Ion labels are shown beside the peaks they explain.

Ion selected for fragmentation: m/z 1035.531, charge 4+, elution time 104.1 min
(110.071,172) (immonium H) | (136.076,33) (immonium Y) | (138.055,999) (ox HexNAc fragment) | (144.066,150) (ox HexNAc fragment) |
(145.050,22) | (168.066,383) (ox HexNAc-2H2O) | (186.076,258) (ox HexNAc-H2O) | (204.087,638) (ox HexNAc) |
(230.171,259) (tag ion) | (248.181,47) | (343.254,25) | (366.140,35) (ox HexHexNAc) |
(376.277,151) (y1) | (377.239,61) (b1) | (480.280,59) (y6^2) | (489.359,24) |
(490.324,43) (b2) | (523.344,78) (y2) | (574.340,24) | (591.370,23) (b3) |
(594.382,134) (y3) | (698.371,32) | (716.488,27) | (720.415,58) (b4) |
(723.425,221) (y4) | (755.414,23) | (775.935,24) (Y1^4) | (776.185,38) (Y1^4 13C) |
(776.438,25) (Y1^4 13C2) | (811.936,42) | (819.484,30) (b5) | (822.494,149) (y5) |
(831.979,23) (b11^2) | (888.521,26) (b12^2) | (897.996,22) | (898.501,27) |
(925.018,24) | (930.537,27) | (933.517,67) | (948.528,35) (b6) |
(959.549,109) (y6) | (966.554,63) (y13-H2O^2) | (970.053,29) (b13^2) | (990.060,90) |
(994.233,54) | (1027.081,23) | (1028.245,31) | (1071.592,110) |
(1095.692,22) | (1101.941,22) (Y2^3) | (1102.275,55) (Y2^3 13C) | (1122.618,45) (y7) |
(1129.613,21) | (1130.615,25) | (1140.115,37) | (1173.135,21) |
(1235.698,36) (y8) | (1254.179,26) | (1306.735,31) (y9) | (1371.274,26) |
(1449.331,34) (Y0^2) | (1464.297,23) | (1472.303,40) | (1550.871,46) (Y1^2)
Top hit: (+229.16)-FLTEVEK(+229.16)NATALYHVEAFK(+229.16) carrying about 1241 Da of N-glycan of unsettled composition, probability 0.90

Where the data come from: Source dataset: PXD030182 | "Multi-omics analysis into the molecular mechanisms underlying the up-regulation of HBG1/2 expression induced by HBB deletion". The sample was obtained from Homo sapiens. Sample details: strain: HUDEP2; material: cells; mixed conditions: wild type and HBB knockout. The digestion used trypsin. Instrument used: LTQ Orbitrap. Fragmentation used: HCD.